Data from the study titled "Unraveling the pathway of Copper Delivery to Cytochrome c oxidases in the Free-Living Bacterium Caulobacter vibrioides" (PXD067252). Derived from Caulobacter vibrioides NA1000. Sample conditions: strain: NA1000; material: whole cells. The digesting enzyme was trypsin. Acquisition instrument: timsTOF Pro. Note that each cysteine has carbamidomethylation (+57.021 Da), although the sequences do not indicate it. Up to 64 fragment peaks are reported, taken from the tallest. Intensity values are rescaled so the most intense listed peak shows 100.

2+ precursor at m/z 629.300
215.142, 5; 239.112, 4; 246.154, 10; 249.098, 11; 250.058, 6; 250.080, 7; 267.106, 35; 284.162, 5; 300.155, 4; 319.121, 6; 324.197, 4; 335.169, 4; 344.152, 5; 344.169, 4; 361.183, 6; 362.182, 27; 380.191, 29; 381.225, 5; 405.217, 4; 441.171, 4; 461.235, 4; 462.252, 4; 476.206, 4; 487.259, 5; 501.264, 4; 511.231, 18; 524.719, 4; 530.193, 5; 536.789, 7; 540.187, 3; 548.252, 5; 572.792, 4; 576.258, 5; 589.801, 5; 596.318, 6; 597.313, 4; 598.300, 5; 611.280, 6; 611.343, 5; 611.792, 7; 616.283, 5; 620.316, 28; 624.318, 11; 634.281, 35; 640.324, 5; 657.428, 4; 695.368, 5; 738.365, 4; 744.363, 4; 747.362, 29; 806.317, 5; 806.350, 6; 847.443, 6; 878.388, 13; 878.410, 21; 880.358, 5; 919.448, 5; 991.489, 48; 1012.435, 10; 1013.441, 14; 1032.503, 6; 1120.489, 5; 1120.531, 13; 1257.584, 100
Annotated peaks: 1257.584 (parent) | 991.489 (y9) | 267.106 (b2) | 634.281 (y6) | 380.191 (b3) | 747.362 (y7) | 362.182 (b3-H2O) | 878.410 (y8) | 511.231 (b4) | 1120.531 (y10) | 249.098 (b2-H2O) | 624.318 (b5) | 1012.435 (b9) | 246.154 (y2) | 361.183 (y3) | 596.318 (a5) | 344.152 (y3-NH3) | 487.259 (internal-EIMI) | 239.112 (a2) | 476.206 (y4)
Ranking:
- HEIMISADDAR 99%
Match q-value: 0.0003
Protein: UDP-N-acetylglucosamine 4,6-dehydratase (CCNA_00233, A0A0H3C4S3)
Neutral mass: 1256.585 Da
Peptide ends: one end was not made by the enzyme